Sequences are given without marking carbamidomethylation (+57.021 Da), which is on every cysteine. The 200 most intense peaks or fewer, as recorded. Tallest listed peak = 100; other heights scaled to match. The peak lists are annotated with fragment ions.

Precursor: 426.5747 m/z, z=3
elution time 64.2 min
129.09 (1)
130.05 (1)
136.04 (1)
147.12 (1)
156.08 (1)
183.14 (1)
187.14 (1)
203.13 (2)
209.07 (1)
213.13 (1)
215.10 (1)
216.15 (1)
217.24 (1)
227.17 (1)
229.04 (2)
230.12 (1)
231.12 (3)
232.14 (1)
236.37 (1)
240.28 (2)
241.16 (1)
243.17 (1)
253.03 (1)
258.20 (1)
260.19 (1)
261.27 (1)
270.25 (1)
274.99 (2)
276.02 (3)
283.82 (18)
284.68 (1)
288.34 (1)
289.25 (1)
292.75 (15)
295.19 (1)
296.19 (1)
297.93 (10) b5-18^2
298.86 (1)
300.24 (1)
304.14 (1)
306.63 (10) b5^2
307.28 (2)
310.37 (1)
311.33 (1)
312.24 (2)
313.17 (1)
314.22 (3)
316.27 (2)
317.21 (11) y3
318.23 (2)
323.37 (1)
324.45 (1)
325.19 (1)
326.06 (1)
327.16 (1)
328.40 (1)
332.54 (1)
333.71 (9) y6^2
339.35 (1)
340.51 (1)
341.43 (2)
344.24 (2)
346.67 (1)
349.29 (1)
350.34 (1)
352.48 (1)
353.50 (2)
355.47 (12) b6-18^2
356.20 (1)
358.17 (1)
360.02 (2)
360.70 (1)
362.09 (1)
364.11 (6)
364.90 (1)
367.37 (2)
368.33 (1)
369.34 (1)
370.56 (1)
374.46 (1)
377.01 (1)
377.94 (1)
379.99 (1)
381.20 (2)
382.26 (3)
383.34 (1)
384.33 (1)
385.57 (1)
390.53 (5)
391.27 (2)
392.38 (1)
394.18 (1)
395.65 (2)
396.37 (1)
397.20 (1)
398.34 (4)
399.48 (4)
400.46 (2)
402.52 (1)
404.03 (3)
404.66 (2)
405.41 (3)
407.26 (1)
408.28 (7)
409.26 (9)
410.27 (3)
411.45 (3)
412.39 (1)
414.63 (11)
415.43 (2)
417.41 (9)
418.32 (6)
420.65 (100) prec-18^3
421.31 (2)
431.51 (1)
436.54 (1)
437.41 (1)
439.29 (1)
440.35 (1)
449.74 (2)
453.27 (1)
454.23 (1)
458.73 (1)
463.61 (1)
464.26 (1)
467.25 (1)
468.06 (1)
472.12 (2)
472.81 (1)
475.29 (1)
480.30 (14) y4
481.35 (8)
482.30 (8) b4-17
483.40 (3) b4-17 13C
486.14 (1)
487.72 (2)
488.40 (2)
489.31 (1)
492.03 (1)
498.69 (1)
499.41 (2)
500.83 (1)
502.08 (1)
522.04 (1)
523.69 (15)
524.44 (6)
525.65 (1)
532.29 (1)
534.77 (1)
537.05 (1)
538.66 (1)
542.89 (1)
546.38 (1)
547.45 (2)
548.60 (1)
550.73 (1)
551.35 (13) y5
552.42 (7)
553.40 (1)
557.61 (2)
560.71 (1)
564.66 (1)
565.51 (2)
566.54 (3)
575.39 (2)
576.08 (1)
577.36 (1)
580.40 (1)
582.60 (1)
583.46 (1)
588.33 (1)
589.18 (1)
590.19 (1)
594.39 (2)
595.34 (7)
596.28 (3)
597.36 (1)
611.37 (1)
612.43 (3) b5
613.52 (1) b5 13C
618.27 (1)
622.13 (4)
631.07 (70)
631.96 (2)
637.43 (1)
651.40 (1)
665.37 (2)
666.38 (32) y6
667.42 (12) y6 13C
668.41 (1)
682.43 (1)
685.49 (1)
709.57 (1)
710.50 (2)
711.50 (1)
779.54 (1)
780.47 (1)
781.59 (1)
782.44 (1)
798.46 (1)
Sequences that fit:
#1 QKELLDAYGLK (0.99)
Mods: none
Calculated monoisotopic mass: 1276.7027 Da
Matched intensity: 36%
Bonds covered: 4 of 10
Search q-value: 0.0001
Protein's organism: Bacillus subtilis
Neutral mass: 1276.702 Da

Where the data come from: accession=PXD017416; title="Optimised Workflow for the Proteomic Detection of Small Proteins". The sample analysed here came from Bacillus subtilis subsp. subtilis str. 168. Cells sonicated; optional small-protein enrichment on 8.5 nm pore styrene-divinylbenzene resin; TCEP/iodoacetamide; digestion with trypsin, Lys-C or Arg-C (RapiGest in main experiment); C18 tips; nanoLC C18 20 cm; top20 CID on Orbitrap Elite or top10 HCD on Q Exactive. Sample details: strain: 168 trp+; material: cells; extract: trypsin digest; method: LTQ Orbitrap Elite, CID. Cleaved with trypsin. Ions fragmented via CID. MS2 resolution: low (0.5 m/z tolerance).